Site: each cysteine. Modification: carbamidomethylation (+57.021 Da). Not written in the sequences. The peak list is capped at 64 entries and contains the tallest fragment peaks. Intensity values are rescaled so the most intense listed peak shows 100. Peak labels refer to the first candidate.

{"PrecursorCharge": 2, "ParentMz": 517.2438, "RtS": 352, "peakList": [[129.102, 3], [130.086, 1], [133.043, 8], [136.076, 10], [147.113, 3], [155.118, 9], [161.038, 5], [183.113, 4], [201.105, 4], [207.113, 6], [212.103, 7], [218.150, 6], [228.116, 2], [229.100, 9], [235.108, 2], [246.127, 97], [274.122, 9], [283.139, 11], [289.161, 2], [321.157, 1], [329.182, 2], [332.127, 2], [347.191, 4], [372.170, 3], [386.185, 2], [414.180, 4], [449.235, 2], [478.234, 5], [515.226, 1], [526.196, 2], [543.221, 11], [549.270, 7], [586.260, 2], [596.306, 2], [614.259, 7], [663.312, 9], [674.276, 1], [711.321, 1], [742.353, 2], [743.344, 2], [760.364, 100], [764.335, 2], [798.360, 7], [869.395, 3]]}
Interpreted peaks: 147.11 -> y1+ +K, 218.15 -> y2+ +A, 347.19 -> y3+ +E, 478.23 -> y4+ +M, 549.27 -> y5+ +A, 663.31 -> y6+ +N, 760.36 -> y7+ +P, 274.12 -> b2+ +CL, 129.10 -> y1-H2O+, 130.09 -> y1-NH3+, 329.18 -> y3-H2O+, 742.35 -> y7-H2O+, 743.34 -> y7-NH3+, 372.17 -> y7-NH3++, 133.04 -> a1+, 246.13 -> a2+, 212.10 -> internal PN, 283.14 -> internal PNA, 332.13 -> internal AME, 414.18 -> internal PNAM, 543.22 -> internal PNAME, 614.26 -> internal PNAMEA
Suggested sequence: CLPNAMEAK - secure, 99%
Modified residues: only the fixed ones
Cleavages seen: 7 of 8
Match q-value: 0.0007

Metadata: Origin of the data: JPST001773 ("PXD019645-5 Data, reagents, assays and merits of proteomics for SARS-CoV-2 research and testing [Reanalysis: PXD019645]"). Cell lysate digested and fractionated offline (about 48 fractions); fractions analysed by LC-MS/MS on an Orbitrap Fusion Lumos, processed with MaxQuant. Protein cleavage by trypsin. What were the spectra measured on? Orbitrap Fusion Lumos.